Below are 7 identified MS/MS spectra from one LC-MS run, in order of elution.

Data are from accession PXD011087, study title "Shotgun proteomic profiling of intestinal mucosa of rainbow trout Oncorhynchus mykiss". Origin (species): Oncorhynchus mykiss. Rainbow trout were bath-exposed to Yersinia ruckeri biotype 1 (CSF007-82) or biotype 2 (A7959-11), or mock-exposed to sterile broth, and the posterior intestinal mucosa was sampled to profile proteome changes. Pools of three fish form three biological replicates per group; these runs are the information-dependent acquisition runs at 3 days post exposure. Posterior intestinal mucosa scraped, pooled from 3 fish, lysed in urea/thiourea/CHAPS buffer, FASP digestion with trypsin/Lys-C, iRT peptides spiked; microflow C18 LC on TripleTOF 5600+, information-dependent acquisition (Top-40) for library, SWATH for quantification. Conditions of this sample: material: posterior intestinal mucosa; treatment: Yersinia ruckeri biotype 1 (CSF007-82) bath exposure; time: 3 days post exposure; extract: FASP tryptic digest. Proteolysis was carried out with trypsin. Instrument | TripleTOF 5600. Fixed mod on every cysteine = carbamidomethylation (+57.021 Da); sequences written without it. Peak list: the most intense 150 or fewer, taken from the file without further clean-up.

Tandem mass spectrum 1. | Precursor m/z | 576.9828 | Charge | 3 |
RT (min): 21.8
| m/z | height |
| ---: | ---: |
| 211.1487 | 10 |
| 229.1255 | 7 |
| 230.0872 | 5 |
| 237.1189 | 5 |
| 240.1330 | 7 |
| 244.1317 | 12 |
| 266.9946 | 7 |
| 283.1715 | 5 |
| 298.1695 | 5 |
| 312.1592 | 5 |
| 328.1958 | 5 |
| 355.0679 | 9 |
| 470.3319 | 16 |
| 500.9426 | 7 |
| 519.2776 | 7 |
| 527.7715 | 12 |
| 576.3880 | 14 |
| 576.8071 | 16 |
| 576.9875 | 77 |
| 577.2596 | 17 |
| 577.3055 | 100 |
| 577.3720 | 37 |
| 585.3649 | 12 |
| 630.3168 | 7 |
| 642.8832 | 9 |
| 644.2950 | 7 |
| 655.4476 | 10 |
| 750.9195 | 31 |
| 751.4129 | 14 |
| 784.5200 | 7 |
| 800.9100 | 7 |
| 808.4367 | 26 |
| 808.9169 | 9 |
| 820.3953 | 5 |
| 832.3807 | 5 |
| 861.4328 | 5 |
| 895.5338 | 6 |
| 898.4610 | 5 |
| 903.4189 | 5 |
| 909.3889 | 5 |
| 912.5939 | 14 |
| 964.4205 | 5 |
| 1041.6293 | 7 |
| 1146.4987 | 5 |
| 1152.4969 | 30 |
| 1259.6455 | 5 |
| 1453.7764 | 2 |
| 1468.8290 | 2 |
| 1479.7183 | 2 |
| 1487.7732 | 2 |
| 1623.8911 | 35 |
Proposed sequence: LDSEDKEKEGKPLLK
Confidence: very strong, 99%
Annotation: y4+ (470.3319) | p+++ (576.9875) | y10++ (585.3649) | b11++ (630.3168) | y11++ (642.8832) | y6+ (655.4476) | y13++ (750.9195) | y14++ (808.4367) | y8+ (912.5939) | y9+ (1041.6293)

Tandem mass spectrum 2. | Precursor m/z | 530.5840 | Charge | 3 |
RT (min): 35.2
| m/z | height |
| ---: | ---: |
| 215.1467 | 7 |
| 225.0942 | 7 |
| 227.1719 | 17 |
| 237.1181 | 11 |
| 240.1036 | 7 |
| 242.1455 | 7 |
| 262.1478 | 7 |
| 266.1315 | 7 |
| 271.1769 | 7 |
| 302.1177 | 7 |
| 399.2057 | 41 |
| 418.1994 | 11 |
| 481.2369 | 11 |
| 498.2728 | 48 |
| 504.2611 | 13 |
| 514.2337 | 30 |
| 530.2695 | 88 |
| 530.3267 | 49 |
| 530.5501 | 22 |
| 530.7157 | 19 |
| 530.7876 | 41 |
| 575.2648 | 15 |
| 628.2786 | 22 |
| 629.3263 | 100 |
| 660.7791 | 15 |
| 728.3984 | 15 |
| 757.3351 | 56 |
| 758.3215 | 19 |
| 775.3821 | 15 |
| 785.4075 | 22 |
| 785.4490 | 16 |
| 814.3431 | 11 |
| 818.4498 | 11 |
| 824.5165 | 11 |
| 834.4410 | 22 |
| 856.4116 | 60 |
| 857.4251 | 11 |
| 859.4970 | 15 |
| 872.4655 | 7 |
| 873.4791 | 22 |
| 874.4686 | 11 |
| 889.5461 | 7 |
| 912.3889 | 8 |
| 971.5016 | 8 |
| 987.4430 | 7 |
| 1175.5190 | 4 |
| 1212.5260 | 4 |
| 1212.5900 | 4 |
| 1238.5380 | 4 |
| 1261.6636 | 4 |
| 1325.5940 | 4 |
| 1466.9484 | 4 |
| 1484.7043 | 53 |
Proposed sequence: M[Oxidation]AQTNGWGVMVSHR
Confidence: strong, 90%
Annotation: y3+ (399.2057) | y4+ (498.2728) | y5+ (629.3263) | y6+ (728.3984) | y7+ (785.4075) | y8+ (971.5016)

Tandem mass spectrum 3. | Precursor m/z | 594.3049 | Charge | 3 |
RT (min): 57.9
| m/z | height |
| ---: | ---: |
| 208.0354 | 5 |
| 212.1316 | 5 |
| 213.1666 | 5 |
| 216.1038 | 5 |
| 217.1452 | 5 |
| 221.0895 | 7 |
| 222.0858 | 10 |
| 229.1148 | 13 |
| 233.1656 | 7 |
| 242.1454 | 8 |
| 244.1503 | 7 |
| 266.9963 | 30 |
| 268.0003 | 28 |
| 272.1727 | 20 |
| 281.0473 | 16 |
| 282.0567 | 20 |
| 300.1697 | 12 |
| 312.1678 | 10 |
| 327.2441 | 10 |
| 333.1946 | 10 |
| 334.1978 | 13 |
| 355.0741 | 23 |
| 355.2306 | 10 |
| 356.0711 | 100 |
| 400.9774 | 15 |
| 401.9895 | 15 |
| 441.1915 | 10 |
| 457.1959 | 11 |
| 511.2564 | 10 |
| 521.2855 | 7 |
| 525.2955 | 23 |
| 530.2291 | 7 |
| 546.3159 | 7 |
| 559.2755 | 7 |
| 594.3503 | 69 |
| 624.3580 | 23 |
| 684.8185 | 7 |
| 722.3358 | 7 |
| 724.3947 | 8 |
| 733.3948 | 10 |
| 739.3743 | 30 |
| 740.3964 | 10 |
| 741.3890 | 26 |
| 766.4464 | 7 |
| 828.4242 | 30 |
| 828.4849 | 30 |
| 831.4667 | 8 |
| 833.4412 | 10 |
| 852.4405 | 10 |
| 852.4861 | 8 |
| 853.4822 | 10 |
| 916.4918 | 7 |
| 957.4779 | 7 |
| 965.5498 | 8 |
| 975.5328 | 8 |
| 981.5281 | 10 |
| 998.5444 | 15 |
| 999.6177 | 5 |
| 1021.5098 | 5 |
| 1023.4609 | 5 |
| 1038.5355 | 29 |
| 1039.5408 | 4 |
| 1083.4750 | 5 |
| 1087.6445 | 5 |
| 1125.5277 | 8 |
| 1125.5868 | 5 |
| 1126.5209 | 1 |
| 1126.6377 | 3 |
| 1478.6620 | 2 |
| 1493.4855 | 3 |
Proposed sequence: LWIDQSGEIDVVNHR
Confidence: very strong, 99%
Annotation: a2+ (272.1727) | b2+ (300.1697) | y9-NH3++ (511.2564) | y4+ (525.2955) | y5+ (624.3580) | y12++ (684.8185) | y6+ (739.3743) | y7+ (852.4861) | y8+ (981.5281) | y9-NH3+ (1021.5098) | y9+ (1038.5355) | y9+ M+1 (1039.5408) | y10+ (1125.5868)

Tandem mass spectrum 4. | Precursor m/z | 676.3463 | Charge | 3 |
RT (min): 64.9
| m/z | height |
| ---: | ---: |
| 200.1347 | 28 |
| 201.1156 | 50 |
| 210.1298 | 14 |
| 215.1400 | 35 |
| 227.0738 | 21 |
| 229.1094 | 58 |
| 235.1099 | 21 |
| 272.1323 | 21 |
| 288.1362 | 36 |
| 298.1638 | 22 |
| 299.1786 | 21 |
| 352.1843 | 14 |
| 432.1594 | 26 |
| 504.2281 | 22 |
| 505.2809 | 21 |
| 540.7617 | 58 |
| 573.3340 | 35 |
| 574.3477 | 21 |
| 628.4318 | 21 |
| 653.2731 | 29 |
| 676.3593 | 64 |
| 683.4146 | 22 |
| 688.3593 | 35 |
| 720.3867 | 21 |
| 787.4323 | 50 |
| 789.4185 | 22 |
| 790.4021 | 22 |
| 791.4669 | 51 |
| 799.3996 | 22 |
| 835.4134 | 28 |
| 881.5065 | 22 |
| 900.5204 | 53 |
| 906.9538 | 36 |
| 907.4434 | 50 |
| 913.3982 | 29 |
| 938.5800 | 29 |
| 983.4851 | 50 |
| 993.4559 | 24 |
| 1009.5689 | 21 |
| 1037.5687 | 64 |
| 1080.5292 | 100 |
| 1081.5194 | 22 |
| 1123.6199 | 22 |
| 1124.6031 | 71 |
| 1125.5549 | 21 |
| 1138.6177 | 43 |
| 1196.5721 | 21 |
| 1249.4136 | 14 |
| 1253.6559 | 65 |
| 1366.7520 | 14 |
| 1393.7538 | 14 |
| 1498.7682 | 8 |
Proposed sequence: TLSETEIDTHLVAIAERE
Confidence: strong, 90%
Annotation: b2+ (215.1400) | y6+ (688.3593) | y7+ (787.4323) | y14-NH3++ (790.4021) | y8+ (900.5204) | y16++ (906.9538) | y9+ (1037.5687) | y10+ (1138.6177) | y11+ (1253.6559) | y12+ (1366.7520)

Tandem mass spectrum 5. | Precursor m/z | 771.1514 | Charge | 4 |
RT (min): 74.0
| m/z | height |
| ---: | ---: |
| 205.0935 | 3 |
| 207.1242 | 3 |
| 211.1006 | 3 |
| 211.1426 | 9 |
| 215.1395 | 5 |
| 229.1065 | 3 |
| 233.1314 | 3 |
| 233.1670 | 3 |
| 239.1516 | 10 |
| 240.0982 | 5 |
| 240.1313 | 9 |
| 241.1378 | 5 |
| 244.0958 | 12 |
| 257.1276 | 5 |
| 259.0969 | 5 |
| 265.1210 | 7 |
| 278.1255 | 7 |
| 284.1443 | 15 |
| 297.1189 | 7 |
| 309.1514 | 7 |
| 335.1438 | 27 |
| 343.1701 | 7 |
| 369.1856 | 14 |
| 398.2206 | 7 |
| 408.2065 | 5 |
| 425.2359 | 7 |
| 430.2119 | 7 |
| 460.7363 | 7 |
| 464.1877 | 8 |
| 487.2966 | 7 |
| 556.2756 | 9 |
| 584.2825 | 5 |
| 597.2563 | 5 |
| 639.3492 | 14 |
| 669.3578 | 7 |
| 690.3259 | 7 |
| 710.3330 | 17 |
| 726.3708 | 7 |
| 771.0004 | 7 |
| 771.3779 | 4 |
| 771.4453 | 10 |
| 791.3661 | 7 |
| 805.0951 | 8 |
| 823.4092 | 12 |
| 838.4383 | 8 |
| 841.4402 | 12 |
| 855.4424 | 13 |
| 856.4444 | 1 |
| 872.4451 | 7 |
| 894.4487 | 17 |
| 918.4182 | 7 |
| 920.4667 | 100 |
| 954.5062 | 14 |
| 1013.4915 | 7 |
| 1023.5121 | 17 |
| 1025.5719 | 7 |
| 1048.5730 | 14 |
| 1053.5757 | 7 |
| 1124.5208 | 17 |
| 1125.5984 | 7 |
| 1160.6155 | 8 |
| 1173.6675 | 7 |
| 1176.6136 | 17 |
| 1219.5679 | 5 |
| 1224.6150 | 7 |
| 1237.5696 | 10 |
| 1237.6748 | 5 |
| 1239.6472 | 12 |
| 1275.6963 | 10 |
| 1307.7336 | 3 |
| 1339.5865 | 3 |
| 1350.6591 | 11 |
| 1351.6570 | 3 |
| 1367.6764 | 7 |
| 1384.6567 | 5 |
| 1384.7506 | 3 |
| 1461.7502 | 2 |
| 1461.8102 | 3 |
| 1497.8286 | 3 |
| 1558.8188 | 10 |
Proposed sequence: GVQDAVVGEGTHFLIPWVQKPIIFDCR
Confidence: very strong, 99%
Annotation: y2+ (335.1438) | int HFL (398.2206) | y7++ (460.7363) | y4+ (597.2563) | b7+ (669.3578) | y5+ (710.3330) | b8+ (726.3708) | y20+++ (805.0951) | y6+ (823.4092) | b10-H2O+ (894.4487) | y7+ (920.4667) | b11+ (1013.4915) | y8+ (1048.5730) | y9+ (1176.6136) | y10+ (1275.6963) | b24-H2O++ (1307.7336) | y11+ (1461.7502) | y12+ (1558.8188)

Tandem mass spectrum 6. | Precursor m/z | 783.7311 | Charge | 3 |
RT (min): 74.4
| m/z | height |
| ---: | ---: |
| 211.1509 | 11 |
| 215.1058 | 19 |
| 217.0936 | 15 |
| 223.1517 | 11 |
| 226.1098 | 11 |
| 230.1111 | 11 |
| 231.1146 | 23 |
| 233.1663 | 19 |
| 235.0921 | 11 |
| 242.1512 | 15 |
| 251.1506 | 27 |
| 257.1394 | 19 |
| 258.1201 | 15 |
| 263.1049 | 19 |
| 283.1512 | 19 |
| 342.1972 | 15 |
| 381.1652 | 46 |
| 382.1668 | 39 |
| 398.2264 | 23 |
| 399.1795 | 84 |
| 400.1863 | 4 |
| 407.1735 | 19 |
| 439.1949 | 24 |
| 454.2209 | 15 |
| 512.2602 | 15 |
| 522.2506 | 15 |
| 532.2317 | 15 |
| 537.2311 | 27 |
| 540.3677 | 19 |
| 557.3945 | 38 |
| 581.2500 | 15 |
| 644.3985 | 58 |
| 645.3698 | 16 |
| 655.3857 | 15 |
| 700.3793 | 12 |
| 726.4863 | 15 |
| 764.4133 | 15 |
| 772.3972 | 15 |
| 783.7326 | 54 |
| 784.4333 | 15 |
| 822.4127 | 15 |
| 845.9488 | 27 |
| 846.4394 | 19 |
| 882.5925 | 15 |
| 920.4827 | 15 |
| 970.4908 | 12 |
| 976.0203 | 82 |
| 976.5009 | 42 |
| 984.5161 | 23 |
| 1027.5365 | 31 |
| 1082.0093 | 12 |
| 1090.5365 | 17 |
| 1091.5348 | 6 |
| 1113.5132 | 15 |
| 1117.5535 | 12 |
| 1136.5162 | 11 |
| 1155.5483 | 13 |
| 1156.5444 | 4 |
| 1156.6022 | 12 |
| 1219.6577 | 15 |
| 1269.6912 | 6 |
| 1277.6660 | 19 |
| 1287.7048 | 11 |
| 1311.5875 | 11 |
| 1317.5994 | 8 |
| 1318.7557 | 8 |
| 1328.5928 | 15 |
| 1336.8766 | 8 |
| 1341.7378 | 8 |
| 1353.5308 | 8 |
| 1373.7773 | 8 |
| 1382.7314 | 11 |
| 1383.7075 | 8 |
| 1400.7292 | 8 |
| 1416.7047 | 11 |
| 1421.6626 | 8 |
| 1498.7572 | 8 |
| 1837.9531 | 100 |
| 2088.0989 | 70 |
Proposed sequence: NFHIFYQLIEGGEEDLLRR
Confidence: strong, 90%
Annotation: b3-H2O+ (381.1652) | b3+ (399.1795) | b3+ M+1 (400.1863) | b4+ (512.2602) | y4-NH3+ (540.3677) | y4+ (557.3945) | y5-NH3+ (655.3857) | y12++ (700.3793) | y13++ (764.4133) | y14++ (845.9488) | y8-NH3+ (970.4908) | y16++ (976.0203) | y9-NH3+ (1027.5365) | y12-NH3+ (1382.7314) | y15+ (1837.9531) | y17+ (2088.0989)

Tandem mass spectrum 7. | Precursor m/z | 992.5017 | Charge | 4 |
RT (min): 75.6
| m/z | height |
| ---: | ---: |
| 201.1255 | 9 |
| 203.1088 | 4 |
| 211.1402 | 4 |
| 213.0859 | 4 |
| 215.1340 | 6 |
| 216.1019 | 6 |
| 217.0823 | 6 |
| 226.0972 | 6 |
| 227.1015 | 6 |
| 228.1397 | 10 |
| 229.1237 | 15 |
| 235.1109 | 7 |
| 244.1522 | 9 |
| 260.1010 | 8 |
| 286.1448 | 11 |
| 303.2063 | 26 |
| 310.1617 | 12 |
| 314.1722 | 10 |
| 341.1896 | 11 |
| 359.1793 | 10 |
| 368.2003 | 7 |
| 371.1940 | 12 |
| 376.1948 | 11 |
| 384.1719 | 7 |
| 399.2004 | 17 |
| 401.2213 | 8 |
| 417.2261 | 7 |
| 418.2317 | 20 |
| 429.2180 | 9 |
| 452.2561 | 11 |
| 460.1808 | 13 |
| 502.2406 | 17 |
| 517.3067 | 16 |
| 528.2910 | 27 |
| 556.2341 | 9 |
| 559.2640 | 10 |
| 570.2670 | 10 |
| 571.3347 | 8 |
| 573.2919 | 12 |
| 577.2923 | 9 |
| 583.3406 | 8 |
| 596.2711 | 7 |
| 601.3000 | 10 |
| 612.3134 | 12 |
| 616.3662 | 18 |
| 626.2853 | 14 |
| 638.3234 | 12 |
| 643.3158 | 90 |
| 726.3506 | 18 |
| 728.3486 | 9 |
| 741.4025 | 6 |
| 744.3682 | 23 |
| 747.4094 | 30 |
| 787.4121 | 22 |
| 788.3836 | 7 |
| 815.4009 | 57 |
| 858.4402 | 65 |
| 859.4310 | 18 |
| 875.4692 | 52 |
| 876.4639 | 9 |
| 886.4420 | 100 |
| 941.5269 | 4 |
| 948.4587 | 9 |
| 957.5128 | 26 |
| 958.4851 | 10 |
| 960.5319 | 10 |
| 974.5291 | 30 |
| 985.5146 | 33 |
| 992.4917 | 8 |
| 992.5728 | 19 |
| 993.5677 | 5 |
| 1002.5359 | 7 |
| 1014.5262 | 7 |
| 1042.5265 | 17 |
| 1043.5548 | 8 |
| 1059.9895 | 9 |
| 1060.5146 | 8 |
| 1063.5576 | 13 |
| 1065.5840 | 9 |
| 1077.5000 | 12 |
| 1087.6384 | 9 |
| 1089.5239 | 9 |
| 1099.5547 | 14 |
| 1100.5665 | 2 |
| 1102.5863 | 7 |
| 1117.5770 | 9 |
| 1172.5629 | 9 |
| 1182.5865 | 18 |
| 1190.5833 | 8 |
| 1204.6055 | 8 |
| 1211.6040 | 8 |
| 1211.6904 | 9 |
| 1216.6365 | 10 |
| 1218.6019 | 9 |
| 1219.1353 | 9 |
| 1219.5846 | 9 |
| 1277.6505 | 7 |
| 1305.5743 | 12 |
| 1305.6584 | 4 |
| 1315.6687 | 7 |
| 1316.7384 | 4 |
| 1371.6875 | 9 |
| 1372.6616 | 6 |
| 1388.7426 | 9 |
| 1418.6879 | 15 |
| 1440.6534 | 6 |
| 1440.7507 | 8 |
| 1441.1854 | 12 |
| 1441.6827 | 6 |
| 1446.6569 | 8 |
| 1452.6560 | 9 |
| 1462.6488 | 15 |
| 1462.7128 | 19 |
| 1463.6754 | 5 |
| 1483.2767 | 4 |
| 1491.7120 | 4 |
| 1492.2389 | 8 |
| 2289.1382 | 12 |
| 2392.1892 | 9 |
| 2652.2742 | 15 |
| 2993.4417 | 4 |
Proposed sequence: RGTGGVDTAAVGGTFDISNADRLGFSEVELVQMVVDGVK
Confidence: very strong, 99%
Annotation: int IS (201.1255) | int DT (217.0823) | int FS (235.1109) | y3+ (303.2063) | int VVD (314.1722) | int VVDG (371.1940) | b9-H2O++ (399.2004) | y4+ (418.2317) | b5+ (429.2180) | y5+ (517.3067) | b6+ (528.2910) | y6+ (616.3662) | b7-NH3+ (626.2853) | b7+ (643.3158) | b8-H2O+ (726.3506) | b8+ (744.3682) | y7+ (747.4094) | a9+ (787.4121) | b17++ (788.3836) | b9+ (815.4009) | y8-NH3+ (858.4402) | y16-H2O++ (859.4310) | y8+ (875.4692) | b10+ (886.4420) | y9-NH3+ (957.5128) | y9+ (974.5291) | b11+ (985.5146) | b12+ (1042.5265) | y10+ (1087.6384) | b13+ (1099.5547) | b13+ M+1 (1100.5665) | b14-H2O+ (1182.5865) | y11+ (1216.6365) | b25++ (1218.6019) | b16+ (1462.7128) | b24+ (2289.1382) | y22+ (2392.1892) | b27+ (2652.2742) | b30+ (2993.4417)